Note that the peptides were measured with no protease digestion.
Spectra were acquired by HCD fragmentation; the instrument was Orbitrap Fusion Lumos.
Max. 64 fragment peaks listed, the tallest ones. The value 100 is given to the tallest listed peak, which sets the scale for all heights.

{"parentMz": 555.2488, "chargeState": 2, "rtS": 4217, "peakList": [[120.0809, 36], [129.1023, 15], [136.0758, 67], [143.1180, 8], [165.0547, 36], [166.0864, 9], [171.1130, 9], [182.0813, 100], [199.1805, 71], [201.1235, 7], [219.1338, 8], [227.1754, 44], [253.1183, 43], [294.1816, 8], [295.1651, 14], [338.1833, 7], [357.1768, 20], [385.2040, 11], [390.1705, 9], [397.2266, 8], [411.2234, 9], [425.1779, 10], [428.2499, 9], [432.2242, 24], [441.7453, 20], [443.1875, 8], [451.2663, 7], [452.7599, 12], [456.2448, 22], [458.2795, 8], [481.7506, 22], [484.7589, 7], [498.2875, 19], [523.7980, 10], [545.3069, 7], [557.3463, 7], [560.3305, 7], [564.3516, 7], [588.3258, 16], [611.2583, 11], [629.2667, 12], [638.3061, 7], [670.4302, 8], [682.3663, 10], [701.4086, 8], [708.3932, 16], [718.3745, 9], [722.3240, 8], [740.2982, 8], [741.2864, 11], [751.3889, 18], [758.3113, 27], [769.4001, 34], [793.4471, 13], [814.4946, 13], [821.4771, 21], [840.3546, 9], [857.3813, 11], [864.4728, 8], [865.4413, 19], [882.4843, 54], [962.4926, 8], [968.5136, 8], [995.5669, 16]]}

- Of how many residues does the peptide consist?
  9 residues in total.

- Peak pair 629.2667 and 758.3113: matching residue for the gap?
  The gap is 129.0446, which matches glutamate (E), residue mass 129.0426.

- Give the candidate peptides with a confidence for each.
  EANQWEVAY - confident, 99%

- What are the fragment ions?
  182.08 -> y1; 253.12 -> y2; 443.19 -> b4; 629.27 -> b5; 758.31 -> b6; 857.38 -> b7; 425.18 -> b4-H2O; 611.26 -> b5-H2O; 740.30 -> b6-H2O; 741.29 -> b6-NH3; 840.35 -> b7-NH3; 136.08 -> Imm-Y
Probably mixed in: ILLSHLHYL (2+, m/z 554.83): 227.18 -> b2; 295.17 -> y2; 432.22 -> y3; 545.31 -> y4; 564.35 -> b5; 682.37 -> y5; 769.40 -> y6; 814.49 -> b7; 882.48 -> y7; 995.57 -> y8